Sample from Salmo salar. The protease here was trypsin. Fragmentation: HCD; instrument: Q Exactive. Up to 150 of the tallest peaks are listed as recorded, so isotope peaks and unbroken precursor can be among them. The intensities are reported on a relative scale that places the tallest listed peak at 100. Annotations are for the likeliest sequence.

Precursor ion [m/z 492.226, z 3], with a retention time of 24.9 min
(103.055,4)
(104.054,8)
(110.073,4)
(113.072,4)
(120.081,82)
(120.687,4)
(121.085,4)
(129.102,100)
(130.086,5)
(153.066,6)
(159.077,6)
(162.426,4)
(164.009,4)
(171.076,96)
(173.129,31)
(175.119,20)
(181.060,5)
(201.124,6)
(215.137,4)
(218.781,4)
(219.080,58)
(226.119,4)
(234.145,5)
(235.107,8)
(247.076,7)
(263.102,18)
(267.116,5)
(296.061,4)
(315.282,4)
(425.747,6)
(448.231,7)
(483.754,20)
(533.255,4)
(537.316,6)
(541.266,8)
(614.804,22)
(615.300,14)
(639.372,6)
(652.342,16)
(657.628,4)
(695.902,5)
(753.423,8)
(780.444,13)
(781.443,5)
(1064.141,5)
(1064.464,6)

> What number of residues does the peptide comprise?
It contains 12 residues.

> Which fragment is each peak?
y2 234.145
y4 537.316
y5 652.342
y6 780.444
y7²⁺ 448.231
y8²⁺ 483.754
y9²⁺ 541.266
y10²⁺ 614.804
b2 247.076
y1-H2O 129.102
y1-NH3 130.086
a2 219.080
internal-FS 235.107
internal-FD 263.102
M immonium 104.054
F immonium 120.081
F immonium isotope 121.085
y10²⁺ isotope 615.300
y6 isotope 781.443

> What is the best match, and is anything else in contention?
DMFDADKDRFSK
Chance of being right: 99%